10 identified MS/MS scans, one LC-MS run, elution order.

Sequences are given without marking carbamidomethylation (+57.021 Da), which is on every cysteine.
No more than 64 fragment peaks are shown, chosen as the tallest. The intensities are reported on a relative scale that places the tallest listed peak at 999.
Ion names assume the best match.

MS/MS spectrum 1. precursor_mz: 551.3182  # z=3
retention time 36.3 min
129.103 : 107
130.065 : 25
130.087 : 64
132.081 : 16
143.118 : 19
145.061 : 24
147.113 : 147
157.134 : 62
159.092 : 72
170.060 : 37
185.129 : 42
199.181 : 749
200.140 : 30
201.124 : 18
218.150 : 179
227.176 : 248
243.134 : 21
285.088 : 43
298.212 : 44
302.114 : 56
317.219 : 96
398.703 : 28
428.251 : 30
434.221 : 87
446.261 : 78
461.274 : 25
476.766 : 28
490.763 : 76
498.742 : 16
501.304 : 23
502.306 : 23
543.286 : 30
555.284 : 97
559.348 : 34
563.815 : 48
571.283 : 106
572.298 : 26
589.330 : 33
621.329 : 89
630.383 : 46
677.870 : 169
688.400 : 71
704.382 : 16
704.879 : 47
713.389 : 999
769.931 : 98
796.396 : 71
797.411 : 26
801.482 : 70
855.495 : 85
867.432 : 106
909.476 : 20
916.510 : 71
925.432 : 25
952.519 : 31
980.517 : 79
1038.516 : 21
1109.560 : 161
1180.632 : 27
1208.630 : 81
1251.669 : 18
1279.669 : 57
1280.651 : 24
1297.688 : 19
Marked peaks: y13^2+ = 713.389; a2 = 199.181; b2 = 227.176; y2 = 218.150; y12^2+ = 677.870; y1 = 147.113; y1-H2O = 129.103; y14^2+ = 769.931; y3 = 317.219; y11^2+ = 621.329; y8 = 855.495; y4 = 446.261; y1-NH3 = 130.087; internal IA-CO = 157.134; y10^2+ = 563.815; y13-NH3^2+ = 704.879; y6 = 630.383; b3 = 298.212; internal IA = 185.129; y5 = 559.348; y9-H2O = 952.519; y2-H2O = 200.140; y8^2+ = 428.251; internal IE = 243.134; y2-NH3 = 201.124; y13-H2O^2+ = 704.382
Top hit: LIAIDRDPQAIEVAK (prob. 99%)
Molecular formula: C73H126N20O23 | Measured neutral mass: 1650.933 Da

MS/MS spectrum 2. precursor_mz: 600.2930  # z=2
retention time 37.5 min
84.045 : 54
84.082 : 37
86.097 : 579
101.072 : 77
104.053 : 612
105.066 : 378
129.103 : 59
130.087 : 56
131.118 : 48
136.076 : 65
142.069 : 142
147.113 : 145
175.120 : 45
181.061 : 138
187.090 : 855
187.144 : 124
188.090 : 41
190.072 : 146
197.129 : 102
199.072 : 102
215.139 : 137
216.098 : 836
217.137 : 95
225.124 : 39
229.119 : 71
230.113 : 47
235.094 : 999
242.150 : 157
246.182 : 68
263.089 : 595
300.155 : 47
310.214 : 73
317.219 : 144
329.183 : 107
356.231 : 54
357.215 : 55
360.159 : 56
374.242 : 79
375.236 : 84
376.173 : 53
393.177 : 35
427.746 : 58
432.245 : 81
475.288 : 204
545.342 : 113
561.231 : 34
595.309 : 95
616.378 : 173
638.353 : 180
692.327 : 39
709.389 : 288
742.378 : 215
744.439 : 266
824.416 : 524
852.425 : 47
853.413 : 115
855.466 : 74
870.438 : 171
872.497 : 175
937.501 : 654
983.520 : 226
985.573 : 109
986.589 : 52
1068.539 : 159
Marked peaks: a2 = 235.094; y8 = 937.501; immonium M = 104.053; b2 = 263.089; immonium L/I = 86.097; y7 = 824.416; y6 = 709.389; y4 = 475.288; y5 = 638.353; y9 = 1068.539; y1 = 147.113; internal TQV = 329.183; y3 = 374.242; immonium Q = 101.072; internal LD = 229.119; y2 = 246.182; immonium Y = 136.076; y1-H2O = 129.103; internal MLD = 360.159; y1-NH3 = 130.087; y3-NH3 = 357.215; immonium Q-NH3 = 84.045; y3-H2O = 356.231; b3 = 376.173; internal TQ = 230.113; internal LDA = 300.155; immonium K-NH3 = 84.082; internal YTQ = 393.177
Top hit: MMLDAYTQVK (prob. 99%)
Molecular formula: C52H86N12O16S2 | Measured neutral mass: 1198.571 Da

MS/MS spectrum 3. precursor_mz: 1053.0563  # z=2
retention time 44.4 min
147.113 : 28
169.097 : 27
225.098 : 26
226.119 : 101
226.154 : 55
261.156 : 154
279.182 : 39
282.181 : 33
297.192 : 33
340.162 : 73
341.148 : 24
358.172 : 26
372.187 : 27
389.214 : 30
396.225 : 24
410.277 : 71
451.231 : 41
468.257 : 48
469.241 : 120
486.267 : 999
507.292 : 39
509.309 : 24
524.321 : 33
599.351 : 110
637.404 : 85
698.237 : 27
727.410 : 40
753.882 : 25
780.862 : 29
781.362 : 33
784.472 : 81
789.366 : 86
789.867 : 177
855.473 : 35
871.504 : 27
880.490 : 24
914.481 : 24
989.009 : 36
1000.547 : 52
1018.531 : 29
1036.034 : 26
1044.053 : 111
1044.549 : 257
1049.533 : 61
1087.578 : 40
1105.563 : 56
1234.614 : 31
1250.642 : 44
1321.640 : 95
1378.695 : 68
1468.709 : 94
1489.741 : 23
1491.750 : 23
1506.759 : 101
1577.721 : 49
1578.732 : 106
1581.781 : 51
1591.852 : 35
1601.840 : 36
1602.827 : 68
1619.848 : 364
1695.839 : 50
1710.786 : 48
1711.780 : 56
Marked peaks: y4 = 486.267; b14 = 1619.848; precursor-NH3^2+ = 1044.549; y2 = 261.156; y4-NH3 = 469.241; precursor-H2O^2+ = 1044.053; y5 = 599.351; b13 = 1506.759; internal PQ = 226.119; y11 = 1321.640; y12 = 1468.709; b6 = 637.404; b7 = 784.472; internal PQN = 340.162; b4 = 410.277; b14-NH3 = 1602.827; b12 = 1378.695; y9 = 1105.563; b2 = 226.154; b9 = 1000.547; y13 = 1581.781; y14 = 1695.839; y4-H2O = 468.257; b11 = 1250.642; y6 = 727.410; b10 = 1087.578; b3-H2O = 279.182; b5-NH3 = 507.292; b14-H2O = 1601.840; y17^2+ = 989.009; y7 = 855.473; a14 = 1591.852; b3 = 297.192; b5 = 524.321; internal PAL = 282.181; y10 = 1234.614; y3 = 389.214; y8 = 1018.531; y1 = 147.113; b8 = 871.504; internal PA = 169.097; y3-NH3 = 372.187; b13^2+ = 753.882; internal PALNL = 509.309; internal PALN = 396.225; b13-NH3 = 1489.741
Top hit: KPALNLFSESYQQLPQNK (prob. 99%)
Molecular formula: C95H149N25O29 | Measured neutral mass: 2104.098 Da

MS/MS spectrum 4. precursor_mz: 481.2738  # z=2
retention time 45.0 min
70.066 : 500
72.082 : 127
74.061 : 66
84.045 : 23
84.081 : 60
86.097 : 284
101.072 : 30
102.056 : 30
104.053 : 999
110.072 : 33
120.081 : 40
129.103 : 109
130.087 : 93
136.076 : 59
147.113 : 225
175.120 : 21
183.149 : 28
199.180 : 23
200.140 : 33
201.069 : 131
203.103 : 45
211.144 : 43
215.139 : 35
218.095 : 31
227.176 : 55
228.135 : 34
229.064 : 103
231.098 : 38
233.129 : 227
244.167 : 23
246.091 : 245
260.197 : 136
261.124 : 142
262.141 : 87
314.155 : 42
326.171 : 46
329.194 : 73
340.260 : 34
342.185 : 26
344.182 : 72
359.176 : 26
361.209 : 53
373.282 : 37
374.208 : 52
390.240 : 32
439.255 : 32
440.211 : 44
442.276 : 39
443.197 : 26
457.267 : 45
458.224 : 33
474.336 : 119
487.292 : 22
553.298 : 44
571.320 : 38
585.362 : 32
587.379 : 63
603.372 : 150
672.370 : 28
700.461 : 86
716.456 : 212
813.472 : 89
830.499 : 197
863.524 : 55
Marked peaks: immonium M = 104.053; immonium L/I = 86.097; b2 = 246.091; y1 = 147.113; y6 = 716.456; y7 = 830.499; y5 = 603.372; y2 = 260.197; y1-H2O = 129.103; b2-NH3 = 229.064; y1-NH3 = 130.087; y7-NH3 = 813.472; internal LET = 344.182; immonium T = 74.061; immonium K-NH3 = 84.081; internal II = 227.176; internal LET-H2O = 326.171; internal ET-CO = 203.103; internal LETI = 457.267; internal ET = 231.098; y3 = 373.282; internal TI = 215.139; internal NL = 228.135; internal NL-CO = 200.140; internal NLET = 458.224; y5-H2O = 585.362; a2 = 218.095; immonium E = 102.056; b3 = 359.176; immonium E-H2O = 84.045; internal II-CO = 199.180
Top hit: MNLETIIK (prob. 99%)
Molecular formula: C42H76N10O13S | Measured neutral mass: 960.533 Da

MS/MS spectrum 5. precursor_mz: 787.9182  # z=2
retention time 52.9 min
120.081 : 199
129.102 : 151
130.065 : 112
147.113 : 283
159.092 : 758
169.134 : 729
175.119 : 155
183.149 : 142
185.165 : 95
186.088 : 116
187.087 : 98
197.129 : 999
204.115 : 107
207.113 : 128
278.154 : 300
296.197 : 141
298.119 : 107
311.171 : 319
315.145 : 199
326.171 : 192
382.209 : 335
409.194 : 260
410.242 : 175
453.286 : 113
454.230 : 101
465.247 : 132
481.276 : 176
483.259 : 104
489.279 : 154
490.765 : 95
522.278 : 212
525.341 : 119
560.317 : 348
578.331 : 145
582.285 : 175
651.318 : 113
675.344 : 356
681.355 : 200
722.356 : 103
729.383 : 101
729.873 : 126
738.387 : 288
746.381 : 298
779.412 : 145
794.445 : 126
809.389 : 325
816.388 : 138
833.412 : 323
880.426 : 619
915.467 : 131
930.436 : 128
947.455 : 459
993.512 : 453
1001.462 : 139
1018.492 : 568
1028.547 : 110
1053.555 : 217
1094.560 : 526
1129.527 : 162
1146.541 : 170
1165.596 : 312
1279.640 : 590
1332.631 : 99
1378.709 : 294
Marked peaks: b2 = 197.129; a2 = 169.134; y8 = 880.426; y12 = 1279.640; y10 = 1094.560; y9 = 993.512; internal PVNA = 382.209; y7 = 809.389; internal PVN = 311.171; y11 = 1165.596; y2 = 278.154; y13 = 1378.709; y14^2+ = 738.387; y1 = 147.113; y3 = 409.194; b11 = 1053.555; y4 = 522.278; b5 = 481.276; b4 = 410.242; y1-H2O = 129.102; precursor-NH3^2+ = 779.412; b3 = 296.197; y14-NH3^2+ = 729.873; internal NA = 186.088; y5 = 651.318; a5 = 453.286; internal PVNAT = 483.259; y6 = 722.356; y14-H2O^2+ = 729.383
Top hit: VPVNATLASAEIMMK (prob. 99%)
Molecular formula: C68H119N17O21S2 | Measured neutral mass: 1573.822 Da

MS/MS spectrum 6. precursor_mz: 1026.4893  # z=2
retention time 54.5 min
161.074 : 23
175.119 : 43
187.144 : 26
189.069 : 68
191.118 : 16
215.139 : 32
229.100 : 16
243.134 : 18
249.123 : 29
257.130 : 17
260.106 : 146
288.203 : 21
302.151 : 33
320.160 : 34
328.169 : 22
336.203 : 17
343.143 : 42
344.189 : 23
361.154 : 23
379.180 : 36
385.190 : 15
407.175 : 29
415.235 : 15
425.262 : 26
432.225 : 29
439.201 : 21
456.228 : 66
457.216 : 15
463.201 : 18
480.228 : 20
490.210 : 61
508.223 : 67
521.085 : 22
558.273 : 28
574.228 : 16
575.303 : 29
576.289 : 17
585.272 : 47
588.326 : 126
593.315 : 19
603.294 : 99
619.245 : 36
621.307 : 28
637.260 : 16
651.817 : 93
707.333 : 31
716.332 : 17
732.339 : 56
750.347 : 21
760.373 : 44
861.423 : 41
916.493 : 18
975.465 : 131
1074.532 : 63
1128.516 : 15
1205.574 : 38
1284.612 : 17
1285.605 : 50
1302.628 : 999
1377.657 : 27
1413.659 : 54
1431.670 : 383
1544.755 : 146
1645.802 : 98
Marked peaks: y11 = 1302.628; y12 = 1431.670; b3 = 260.106; y13 = 1544.755; y8 = 975.465; y4 = 588.326; y10^2+ = 603.294; y14 = 1645.802; y11^2+ = 651.817; b2 = 189.069; b5 = 508.223; y9 = 1074.532; b5-H2O = 490.210; b7-H2O = 732.339; y12-H2O = 1413.659; y11-NH3 = 1285.605; y6 = 760.373; y1 = 175.119; y7 = 861.423; y10 = 1205.574; a4 = 379.180; internal AFT = 320.160; internal AFT-H2O = 302.151; internal TI = 215.139; y12-H2O^2+ = 707.333; internal FT = 249.123; b4 = 407.175; b6 = 621.307; internal TI-CO = 187.144; y3 = 425.262; a2 = 161.074; internal PMV = 328.169; y2 = 288.203; b7 = 750.347; a5 = 480.228; a6 = 593.315; internal IE = 243.134; y12^2+ = 716.332; y11-H2O = 1284.612; internal PM = 229.100; internal EPMV = 457.216
Top hit: GMAFTIEPMVNTGDYHIR (prob. 99%)
Molecular formula: C90H138N24O27S2 | Measured neutral mass: 2050.964 Da

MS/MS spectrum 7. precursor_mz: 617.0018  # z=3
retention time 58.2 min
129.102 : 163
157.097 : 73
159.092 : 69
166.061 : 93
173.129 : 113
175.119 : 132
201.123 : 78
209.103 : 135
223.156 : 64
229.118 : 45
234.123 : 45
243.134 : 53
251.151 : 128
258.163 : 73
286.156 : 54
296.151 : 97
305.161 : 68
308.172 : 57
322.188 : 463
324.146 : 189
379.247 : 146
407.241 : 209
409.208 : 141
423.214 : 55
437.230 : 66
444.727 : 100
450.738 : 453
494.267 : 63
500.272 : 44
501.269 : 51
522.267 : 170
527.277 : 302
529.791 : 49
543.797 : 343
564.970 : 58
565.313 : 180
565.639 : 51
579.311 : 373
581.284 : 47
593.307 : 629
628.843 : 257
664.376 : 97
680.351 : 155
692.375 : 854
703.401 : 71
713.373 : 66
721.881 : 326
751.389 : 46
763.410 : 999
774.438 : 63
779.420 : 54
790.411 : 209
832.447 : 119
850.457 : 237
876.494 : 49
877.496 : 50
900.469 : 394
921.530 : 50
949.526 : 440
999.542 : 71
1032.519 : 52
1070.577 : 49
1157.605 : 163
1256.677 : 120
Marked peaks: y7 = 763.410; y2 = 322.188; y8^2+ = 450.738; b9 = 949.526; y8 = 900.469; b11^2+ = 579.311; b10^2+ = 543.797; y13^2+ = 721.881; y10-NH3^2+ = 527.277; b12^2+ = 628.843; b8 = 850.457; y14^2+ = 790.411; b4 = 407.241; internal HW = 324.146; y4 = 522.267; a2 = 129.102; a4 = 379.247; internal HA = 209.103; y1 = 175.119; internal IH = 251.151; b8-H2O = 832.447; internal HW-CO = 296.151; internal WV-CO = 258.163; b2 = 157.097; y9 = 999.542; immonium W = 159.092; y2-NH3 = 305.161; internal IHW = 437.230; y13-NH3^2+ = 713.373; internal IH-CO = 223.156; y15^3+ = 564.970; internal AVH = 308.172; internal HWV = 423.214; internal WV = 286.156; b7 = 779.420; a9 = 921.530; y10 = 1070.577; y9^2+ = 500.272
Top hit: GVIHWVSAVHAVAAEFR (prob. 99%)
Molecular formula: C86H129N25O21 | Measured neutral mass: 1847.984 Da

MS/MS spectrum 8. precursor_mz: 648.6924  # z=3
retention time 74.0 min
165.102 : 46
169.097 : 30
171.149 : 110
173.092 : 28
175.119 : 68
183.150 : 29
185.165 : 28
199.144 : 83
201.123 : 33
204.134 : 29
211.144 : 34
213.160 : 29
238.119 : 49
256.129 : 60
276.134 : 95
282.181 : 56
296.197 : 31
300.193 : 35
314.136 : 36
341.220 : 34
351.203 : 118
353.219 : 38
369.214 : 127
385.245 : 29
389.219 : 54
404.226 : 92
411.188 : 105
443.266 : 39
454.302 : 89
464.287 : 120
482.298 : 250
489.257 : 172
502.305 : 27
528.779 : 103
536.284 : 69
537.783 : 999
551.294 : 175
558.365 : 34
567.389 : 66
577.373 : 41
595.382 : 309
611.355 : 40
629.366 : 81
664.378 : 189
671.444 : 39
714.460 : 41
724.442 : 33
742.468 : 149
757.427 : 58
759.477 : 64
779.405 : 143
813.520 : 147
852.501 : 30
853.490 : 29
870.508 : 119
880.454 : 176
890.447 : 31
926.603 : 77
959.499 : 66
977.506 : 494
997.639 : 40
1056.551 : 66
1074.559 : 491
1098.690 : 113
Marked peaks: y9^2+ = 537.783; y8 = 977.506; y9 = 1074.559; b6 = 595.382; b5 = 482.298; y5 = 664.378; y7 = 880.454; y4 = 551.294; y8^2+ = 489.257; y6 = 779.405; b4 = 369.214; b5-H2O = 464.287; b8 = 870.508; b4-H2O = 351.203; internal PPTD = 411.188; y9-H2O^2+ = 528.779; internal FQ = 276.134; y3 = 404.226; a5 = 454.302; internal PASILF = 629.366; y1 = 175.119; y9-H2O = 1056.551; y8-H2O = 959.499; a6 = 567.389; internal PAS = 256.129; b3 = 282.181; internal LFQ = 389.219; internal PAS-H2O = 238.119; b6-H2O = 577.373; internal PTD = 314.136; b2 = 211.144; a4 = 341.220; b7-H2O = 724.442; internal SI = 201.123; internal PA = 169.097; b8-H2O = 852.501; b8-NH3 = 853.490; internal ASIL = 385.245; a2 = 183.150; internal ILFQ = 502.305
Top hit: LPASILFQPPTDLFTQR (prob. 99%)
Molecular formula: C91H142N22O25 | Measured neutral mass: 1943.055 Da

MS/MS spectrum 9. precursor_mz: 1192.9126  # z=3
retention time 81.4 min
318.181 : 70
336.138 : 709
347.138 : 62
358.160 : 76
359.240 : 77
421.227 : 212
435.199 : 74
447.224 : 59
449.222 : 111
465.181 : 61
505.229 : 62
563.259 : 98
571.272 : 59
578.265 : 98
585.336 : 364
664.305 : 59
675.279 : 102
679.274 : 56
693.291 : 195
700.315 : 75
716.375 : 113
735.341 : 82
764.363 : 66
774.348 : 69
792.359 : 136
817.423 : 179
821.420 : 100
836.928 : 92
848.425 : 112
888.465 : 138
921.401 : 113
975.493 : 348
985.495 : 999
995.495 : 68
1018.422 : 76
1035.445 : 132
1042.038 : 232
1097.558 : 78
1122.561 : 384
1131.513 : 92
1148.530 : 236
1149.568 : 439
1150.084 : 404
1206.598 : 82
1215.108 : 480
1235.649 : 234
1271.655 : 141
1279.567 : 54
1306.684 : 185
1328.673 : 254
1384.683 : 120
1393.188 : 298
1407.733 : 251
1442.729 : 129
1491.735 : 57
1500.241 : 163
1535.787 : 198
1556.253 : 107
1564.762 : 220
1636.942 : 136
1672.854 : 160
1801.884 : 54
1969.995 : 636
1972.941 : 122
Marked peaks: y18^2+ = 985.495; b3 = 336.138; y18 = 1969.995; y22^2+ = 1215.108; y10 = 1122.561; y5 = 585.336; y9 = 975.493; y25^2+ = 1393.188; y24^2+ = 1328.673; y13 = 1407.733; b10 = 1148.530; y11 = 1235.649; y19^2+ = 1042.038; y28^2+ = 1564.762; a4 = 421.227; y14 = 1535.787; b6 = 693.291; y12 = 1306.684; y7 = 817.423; y27^2+ = 1500.241; y15 = 1672.854; y23^2+ = 1271.655; y8 = 888.465; b7 = 792.359; b9 = 1035.445; y26^2+ = 1442.729; y25-NH3^2+ = 1384.683; b8 = 921.401; y6 = 716.375; b4 = 449.222; y28-NH3^2+ = 1556.253; b6-H2O = 675.279; internal PAEHQ = 563.259; b5 = 578.265; b10-NH3 = 1131.513; y15^2+ = 836.928; y22-NH3^2+ = 1206.598; y20-NH3^2+ = 1097.558; y3 = 359.240; internal IED = 358.160; b9-NH3 = 1018.422; internal PAEH = 435.199; internal GFI = 318.181; b7-H2O = 774.348; a7 = 764.363; internal FIED = 505.229; internal MSQ = 347.138; internal PAEHQT = 664.305; internal GFIE = 447.224; y27-NH3^2+ = 1491.735; y16 = 1801.884; b11 = 1279.567
Top hit: MGFIEDVENIMSQIPAEHQTALFSATMPEAIR (prob. 99%)
Molecular formula: C156H246N40O50S3 | Measured neutral mass: 3575.716 Da

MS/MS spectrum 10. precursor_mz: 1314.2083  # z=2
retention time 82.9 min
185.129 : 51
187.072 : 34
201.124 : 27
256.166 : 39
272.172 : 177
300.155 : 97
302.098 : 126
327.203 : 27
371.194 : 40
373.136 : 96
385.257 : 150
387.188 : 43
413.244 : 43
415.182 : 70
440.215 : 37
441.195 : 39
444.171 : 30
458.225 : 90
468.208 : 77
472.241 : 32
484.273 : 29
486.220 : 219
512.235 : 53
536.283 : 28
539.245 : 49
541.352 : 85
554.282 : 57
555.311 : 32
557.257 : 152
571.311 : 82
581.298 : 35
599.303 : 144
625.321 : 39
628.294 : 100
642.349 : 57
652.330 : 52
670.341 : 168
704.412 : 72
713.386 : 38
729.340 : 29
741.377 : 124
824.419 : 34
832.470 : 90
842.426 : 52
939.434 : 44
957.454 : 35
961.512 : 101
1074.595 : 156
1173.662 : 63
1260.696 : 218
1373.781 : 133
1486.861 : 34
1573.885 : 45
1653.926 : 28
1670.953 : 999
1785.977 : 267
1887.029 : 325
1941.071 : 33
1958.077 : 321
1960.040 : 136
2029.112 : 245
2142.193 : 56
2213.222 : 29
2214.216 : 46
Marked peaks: y15 = 1670.953; y17 = 1887.029; y18 = 1958.077; y16 = 1785.977; y19 = 2029.112; b5 = 486.220; y11 = 1260.696; y2 = 272.172; b7 = 670.341; y9 = 1074.595; y3 = 385.257; b6 = 599.303; y12 = 1373.781; b3 = 302.098; b8 = 741.377; y8 = 961.512; internal DIA = 300.155; y7 = 832.470; a5 = 458.225; y5 = 541.352; a6 = 571.311; b5-H2O = 468.208; y6 = 704.412; b4 = 415.182; y10 = 1173.662; a7 = 642.349; y20 = 2142.193; b7-H2O = 652.330; b9 = 842.426; internal IA = 185.129; y21 isotope = 2214.216; y14 = 1573.885; b10-H2O = 939.434; a4 = 387.188; internal DIAL = 413.244; internal LEQ = 371.194; internal ALA = 256.166; a8 = 713.386; b10 = 957.454; b6-H2O = 581.298; b9-H2O = 824.419; y13 = 1486.861; b2 = 187.072; y21 = 2213.222; y15-NH3 = 1653.926; internal ALAA = 327.203; internal SL = 201.124
Top hit: GEDIALAATDPSLLSVLEQYGVLPR (prob. 99%)
Molecular formula: C117H191N29O39 | Measured neutral mass: 2626.402 Da

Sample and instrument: Sample from Photorhabdus laumondii. Proteolytic enzyme: trypsin. Measured on Q Exactive.